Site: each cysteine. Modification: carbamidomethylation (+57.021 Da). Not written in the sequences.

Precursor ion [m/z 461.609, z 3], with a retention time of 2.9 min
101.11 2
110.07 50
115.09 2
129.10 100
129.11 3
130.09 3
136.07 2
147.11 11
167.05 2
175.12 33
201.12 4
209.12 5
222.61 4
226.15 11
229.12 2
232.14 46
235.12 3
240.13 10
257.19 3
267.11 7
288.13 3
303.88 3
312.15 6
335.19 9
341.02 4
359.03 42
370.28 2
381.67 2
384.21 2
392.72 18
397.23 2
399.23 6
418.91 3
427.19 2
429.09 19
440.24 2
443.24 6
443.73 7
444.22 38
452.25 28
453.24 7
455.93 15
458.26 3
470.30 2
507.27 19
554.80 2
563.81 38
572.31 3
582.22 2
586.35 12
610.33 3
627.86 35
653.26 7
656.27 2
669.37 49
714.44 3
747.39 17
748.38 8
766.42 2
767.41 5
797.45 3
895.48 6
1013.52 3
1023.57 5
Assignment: KKLSEKPKPN[Deamidated]GR
Chance of being right: 99%
Mods: deamidation on N10
Elemental formula: C60H107N19O18
Calculated monoisotopic mass: 1381.8041 Da
Explained intensity: 59%
Bonds covered: 9 of 11
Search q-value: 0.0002
From protein: Protein LYRIC (MTDH, Q86UE4)
Location: 120-131
Observed mass: 1381.805 Da
Matched peaks: 101.11: a1 | 129.10: b2²⁺ | 175.12: y1 | 201.12: internal LS | 222.61: y4²⁺ | 226.15: internal KP | 232.14: y2 | 257.19: b2 | 335.19: y6²⁺ | 370.28: b3 | 399.23: y7²⁺ | 418.91: y11³⁺ | 427.19: y4-NH3 | 444.22: y4 | 455.93: p-NH3³⁺ | 458.26: internal KLSE | 470.30: b8²⁺ | 507.27: y9²⁺ | 554.80: y10-H2O²⁺ | 563.81: y10²⁺ | 572.31: y5 | 586.35: b5 | 627.86: y11²⁺ | 669.37: y6 | 714.44: b6 | 797.45: y7 | 1013.52: y9

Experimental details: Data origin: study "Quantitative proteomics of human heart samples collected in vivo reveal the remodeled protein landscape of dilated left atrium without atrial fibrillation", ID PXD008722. Taxon: Homo sapiens. Sample conditions: material: right atrium biopsy; clinical group: mitral valve regurgitation; fraction: 11. Enzyme: trypsin. Mass spectrometer: Q Exactive. Fragmentation method: HCD.